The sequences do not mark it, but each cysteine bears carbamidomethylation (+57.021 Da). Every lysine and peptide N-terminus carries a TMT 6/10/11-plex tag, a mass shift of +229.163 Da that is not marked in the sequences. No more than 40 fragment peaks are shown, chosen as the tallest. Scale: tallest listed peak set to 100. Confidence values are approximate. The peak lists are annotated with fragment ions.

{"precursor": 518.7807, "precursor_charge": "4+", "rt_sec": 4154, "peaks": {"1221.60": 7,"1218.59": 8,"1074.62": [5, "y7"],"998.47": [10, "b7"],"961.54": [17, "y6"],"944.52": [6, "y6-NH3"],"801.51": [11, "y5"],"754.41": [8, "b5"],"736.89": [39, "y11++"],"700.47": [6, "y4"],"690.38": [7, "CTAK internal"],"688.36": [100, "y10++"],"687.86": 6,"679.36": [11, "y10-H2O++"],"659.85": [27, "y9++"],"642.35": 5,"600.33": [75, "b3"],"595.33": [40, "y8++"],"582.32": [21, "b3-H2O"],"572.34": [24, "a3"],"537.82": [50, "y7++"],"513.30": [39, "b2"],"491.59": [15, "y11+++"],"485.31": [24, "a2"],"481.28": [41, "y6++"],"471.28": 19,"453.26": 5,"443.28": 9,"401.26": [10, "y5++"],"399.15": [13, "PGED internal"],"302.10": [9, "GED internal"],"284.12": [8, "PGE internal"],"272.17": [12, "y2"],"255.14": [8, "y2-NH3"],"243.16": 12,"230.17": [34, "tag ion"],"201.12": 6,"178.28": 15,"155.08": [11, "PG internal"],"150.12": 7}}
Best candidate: PWSPGEDICTAKPR - confident, 99%
Mods: only the fixed ones | Monoisotopic mass: 2071.0926 Da | Precursor error: +0.5 ppm | Matched intensity: 87% | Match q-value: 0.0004 | Measured neutral mass: 2071.094 Da

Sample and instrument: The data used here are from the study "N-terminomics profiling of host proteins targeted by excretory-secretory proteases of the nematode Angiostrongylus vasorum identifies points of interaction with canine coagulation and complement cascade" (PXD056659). Organisms in this study: Canis lupus familiaris and Angiostrongylus vasorum. Protease: trypsin. For these measurements the instrument was Orbitrap Fusion Lumos and fragmentation was done by HCD.